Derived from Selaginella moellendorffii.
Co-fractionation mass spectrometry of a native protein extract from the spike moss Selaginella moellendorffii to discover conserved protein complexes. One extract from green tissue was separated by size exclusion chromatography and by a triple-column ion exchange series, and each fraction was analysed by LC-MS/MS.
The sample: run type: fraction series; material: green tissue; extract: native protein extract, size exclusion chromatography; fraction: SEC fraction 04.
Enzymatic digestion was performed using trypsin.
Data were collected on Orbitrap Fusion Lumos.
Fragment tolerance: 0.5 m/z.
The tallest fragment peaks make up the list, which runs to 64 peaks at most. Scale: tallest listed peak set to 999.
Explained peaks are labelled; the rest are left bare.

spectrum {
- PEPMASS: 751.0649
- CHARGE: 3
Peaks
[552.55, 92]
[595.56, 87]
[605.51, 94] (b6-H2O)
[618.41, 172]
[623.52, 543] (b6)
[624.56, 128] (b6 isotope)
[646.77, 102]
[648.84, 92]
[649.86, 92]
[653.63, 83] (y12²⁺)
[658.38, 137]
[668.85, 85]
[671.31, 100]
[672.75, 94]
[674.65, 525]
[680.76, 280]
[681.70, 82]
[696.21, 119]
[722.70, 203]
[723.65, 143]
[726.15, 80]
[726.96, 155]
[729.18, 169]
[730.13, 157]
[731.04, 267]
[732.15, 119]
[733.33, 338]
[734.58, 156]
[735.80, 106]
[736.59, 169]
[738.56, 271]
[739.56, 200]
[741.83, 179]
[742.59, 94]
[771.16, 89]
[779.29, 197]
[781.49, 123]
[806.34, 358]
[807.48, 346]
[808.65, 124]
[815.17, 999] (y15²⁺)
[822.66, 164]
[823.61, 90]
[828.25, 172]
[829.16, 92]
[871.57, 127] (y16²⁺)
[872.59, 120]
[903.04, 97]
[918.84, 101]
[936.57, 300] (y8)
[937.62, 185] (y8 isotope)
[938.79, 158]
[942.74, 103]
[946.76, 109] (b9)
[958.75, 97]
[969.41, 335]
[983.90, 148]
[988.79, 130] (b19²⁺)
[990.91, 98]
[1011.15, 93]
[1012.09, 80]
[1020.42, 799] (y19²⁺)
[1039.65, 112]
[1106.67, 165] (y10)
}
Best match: VLPSIIPILAQGLEDEDDGTR [good]
PTMs: none | Calculated monoisotopic mass: 2250.1743 Da | Error: -0.7 ppm | Bond coverage: 7 of 20 | Observed mass: 2250.173 Da | Residues the ladder does not order: V1-L2, P3-I5, P7-L9, A10-Q11, G12-L13, E14-G19, T20-R21